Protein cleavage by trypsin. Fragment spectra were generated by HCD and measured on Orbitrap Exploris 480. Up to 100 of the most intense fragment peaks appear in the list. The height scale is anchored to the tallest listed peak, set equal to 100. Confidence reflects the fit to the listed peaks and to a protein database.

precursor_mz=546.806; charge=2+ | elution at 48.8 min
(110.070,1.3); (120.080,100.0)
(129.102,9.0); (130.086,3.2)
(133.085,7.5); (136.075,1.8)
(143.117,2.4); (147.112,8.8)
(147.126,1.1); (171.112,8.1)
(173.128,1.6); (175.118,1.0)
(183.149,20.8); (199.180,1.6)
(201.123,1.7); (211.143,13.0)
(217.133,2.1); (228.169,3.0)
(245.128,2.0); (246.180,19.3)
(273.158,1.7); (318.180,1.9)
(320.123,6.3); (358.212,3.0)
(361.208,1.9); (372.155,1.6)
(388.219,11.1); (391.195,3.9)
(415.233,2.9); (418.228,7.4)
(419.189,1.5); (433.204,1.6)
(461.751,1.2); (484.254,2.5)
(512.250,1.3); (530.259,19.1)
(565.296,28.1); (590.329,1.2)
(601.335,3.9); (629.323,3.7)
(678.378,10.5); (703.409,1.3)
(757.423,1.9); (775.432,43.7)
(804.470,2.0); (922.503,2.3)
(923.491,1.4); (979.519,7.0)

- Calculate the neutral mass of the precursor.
  1091.597 Da, which is the difference m/z − 1.00728 multiplied by 2.

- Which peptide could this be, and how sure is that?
  LGFPIFGDVK (near certain)

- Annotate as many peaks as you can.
  y1 147.112, y2 246.180, y3 361.208, y4 418.228, y5 565.296, y6 678.378, y7 775.432, y7^2+ 388.219, y8 922.503, y8^2+ 461.751, y9 979.519, b2 171.112, b3 318.180, b4 415.233, y1-H2O 129.102, y1-NH3 130.086, y2-H2O 228.169, y7-H2O 757.423, a2 143.117, int. PI-CO 183.149, int. PI 211.143, int. FP-CO 217.133, int. FP 245.128, int. FGD 320.123, int. FPI 358.212, int. FGDV 419.189, int. IFGD 433.204, int. PIFGD 530.259, int. PIFGDV 629.323, immonium F 120.080

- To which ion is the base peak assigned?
  m/z 120.080 corresponds to immonium F, i.e. the immonium ion of phenylalanine.

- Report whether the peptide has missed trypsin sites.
  None.